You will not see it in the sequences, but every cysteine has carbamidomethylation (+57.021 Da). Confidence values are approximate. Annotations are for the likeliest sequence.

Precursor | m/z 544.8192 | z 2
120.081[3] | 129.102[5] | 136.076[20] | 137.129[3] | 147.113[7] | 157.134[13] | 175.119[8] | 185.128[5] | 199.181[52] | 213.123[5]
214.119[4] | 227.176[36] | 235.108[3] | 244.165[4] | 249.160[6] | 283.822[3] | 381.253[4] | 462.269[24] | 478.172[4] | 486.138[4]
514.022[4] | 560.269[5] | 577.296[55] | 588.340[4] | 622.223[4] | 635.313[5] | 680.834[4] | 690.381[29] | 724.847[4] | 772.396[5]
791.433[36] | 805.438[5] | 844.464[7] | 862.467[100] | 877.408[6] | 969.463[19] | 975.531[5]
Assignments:
- y1 +R, 175.119
- y4 +STV, 462.269
- y5 +N(+0.98), 577.296
- y6 +I, 690.381
- y7 +T, 791.433
- y8 +A, 862.467
- b2 +LL, 227.176
- y5-NH3, 560.269
- y8-H2O, 844.464
- b4-H2O, 381.253
- a2, 199.181
- int LA-CO, 157.134
- int LA, 185.128
Best hit: LLATIN(+0.98)STVR
Probability: 0.99
Modifications: deamidation on N6 | Molecular formula: C47H85N13O16 | Calculated mass: 1087.6237 Da | Precursor mass error: +0.1 ppm | Bonds covered: 6 of 9 | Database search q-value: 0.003 | Residues whose order the peaks leave open: S7-V9

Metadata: Species listed for the study: Spodoptera frugiperda and Trichoplusia ni. Sample conditions: strain: High Five; material: cells; extract: tryptic peptides, high pH reversed-phase prefractionated; method: MaxQuant Andromeda peak list, HCD FTMS. The digest was prepared with trypsin. Charge deconvolution was applied to those fragments whose charge was readable.